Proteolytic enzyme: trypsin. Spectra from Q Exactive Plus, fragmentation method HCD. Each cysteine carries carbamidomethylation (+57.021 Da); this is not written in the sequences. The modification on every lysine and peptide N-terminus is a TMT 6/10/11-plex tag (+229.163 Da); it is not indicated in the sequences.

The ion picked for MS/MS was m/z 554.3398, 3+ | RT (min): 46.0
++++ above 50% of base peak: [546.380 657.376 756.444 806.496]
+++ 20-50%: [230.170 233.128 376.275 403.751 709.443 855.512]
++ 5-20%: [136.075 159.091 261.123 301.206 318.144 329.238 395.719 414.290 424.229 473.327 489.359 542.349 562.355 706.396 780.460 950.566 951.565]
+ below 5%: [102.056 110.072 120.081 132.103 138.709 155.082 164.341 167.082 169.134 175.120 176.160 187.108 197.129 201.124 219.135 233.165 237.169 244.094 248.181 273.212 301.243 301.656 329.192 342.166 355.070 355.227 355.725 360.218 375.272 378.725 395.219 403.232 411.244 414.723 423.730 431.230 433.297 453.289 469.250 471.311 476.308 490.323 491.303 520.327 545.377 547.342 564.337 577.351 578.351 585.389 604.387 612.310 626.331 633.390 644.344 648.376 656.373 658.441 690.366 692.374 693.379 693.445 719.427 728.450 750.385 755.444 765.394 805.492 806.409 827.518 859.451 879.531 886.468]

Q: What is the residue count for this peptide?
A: 12 residues long.

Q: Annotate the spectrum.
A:
* 376.28 = y1
* 489.36 = y2
* 546.38 = y3
* 709.44 = y4
* 355.23 = y4++
* 806.50 = y5
* 403.75 = y5++
* 453.29 = y6++
* 301.21 = b1
* 414.29 = b2
* 471.31 = b3
* 542.35 = b4
* 657.38 = b5
* 756.44 = b6
* 855.51 = b7
* 273.21 = a1
* 728.45 = a6
* 827.52 = a7
* 169.13 = VP-CO internal
* 197.13 = VP internal
* 233.13 = PY-CO internal
* 244.09 = GAD internal
* 261.12 = PY internal
* 318.14 = PYG internal
* 431.23 = PYGL internal
* 136.08 = imm Y
* 230.17 = cleaved tag

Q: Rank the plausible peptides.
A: ALGADVVPYGLK - firm, 99%